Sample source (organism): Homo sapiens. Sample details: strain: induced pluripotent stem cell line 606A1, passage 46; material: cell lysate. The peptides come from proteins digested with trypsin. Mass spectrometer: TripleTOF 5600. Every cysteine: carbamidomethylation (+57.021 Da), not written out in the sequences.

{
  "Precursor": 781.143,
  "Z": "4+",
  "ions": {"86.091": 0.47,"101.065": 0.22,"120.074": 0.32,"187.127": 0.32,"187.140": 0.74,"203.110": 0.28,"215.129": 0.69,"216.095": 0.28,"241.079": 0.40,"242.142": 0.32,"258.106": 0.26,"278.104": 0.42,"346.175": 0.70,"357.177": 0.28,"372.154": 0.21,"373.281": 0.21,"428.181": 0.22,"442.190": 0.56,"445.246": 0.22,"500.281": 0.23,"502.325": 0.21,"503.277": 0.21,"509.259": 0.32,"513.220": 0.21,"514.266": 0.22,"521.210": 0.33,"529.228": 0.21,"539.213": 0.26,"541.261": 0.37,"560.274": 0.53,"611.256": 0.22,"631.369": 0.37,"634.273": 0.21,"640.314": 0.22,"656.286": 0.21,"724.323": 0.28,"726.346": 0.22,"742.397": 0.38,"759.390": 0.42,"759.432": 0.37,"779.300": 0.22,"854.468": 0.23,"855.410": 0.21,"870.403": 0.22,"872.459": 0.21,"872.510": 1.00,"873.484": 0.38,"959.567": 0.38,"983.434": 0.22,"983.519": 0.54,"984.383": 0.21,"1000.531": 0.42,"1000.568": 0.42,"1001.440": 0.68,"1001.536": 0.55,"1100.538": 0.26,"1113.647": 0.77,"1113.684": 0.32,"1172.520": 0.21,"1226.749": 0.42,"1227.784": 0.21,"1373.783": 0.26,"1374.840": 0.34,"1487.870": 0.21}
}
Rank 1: TLMVDPSQEVQENYNFLLQLQEELLK
Certainty: confident
Modifications: none | Chemical formula: C139H221N33O46S | Matched intensity: 38% | Bonds covered: 14 of 25 | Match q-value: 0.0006 | Protein's organism: Homo sapiens
What each peak is: b3 346.175, QEV internal 357.177, QEN internal 372.154, y3 373.281, DPSQ internal 428.181, PSQE internal 442.190, b4 445.246, y4 502.325, PSQEV internal 541.261, b5 560.274, y5 631.369, b7-H2O 726.346, y6-NH3 742.397, y6 759.432, y7 872.510, b9-H2O 983.434, y8 1000.568, b10 1100.538, y9 1113.647, y10 1226.749, y11 1373.783, y12 1487.870